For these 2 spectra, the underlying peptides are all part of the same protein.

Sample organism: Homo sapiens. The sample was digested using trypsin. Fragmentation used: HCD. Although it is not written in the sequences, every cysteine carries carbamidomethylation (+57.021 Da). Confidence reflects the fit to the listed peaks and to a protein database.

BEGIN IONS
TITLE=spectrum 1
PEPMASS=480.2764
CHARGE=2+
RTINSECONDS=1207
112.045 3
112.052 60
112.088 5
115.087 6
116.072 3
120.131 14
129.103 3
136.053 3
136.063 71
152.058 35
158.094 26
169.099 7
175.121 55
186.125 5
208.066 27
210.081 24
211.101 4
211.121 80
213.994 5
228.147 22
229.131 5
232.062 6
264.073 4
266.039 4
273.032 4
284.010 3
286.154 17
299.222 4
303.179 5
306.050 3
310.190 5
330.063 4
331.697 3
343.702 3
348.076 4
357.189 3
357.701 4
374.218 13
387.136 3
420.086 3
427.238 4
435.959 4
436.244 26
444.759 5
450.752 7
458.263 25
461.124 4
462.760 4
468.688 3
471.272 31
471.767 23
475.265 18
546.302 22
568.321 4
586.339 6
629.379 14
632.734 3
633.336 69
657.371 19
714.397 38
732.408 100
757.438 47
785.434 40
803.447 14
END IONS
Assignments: y1 175.12, y3 303.18, y4 374.22, y5 475.27, y6 546.30, y7 633.34, y8 732.41, y9++ 444.76, b2 228.15, b6 586.34, b7 657.37, b8 714.40, b8++ 357.70, b9 785.43, y1-NH3 158.09, y2-NH3 229.13, y3-NH3 286.15, y4-NH3 357.19, y9-NH3++ 436.24, b2-NH3 211.12, b3-NH3 310.19, b6-H2O 568.32, a3 299.22, a7 629.38, a9 757.44, precursor-H2O++ 471.27, precursor-NH3++ 471.77, imm. R-NH3 112.09
Leading candidate: ARVSATAGAR 99%

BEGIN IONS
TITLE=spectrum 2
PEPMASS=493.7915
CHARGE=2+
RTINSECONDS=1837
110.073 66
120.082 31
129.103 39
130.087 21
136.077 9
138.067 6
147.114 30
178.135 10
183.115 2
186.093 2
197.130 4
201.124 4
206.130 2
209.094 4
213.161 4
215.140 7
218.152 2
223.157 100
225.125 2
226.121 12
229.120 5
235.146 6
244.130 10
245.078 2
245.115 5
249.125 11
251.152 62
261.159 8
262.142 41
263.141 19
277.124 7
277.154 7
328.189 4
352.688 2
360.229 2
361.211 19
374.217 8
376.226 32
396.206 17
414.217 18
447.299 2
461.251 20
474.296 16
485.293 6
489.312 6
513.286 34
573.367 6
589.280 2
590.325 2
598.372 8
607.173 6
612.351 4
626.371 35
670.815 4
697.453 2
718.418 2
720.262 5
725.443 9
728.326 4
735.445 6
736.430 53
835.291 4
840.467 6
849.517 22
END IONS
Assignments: y1 147.11, y2 262.14, y3 361.21, y4 474.30, y5 573.37, y6 736.43, y7 849.52, b2 251.15, b3 414.22, b4 513.29, b5 626.37, b6 725.44, b7 840.47, y1-H2O 129.10, y1-NH3 130.09, y2-H2O 244.13, y2-NH3 245.12, b3-H2O 396.21, a2 223.16, a4 485.29, a5 598.37, internal-VL 213.16, internal-YV-CO 235.15, internal-YV 263.14, internal-IY 277.15, internal-LVN[Deamidated] 328.19, internal-IYV 376.23, internal-IYVL 489.31, imm. H 110.07, imm. Y 136.08
Leading candidate: HIYVLVN[Deamidated]K 99%

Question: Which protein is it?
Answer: Melanoma-associated antigen B10 (MAGEB10, Q96LZ2).

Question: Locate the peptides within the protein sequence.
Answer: HIYVLVNK (176-183), ARVSATAGAR (326-335).

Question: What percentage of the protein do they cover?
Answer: Residue count: 18 covered of 347 total (5%).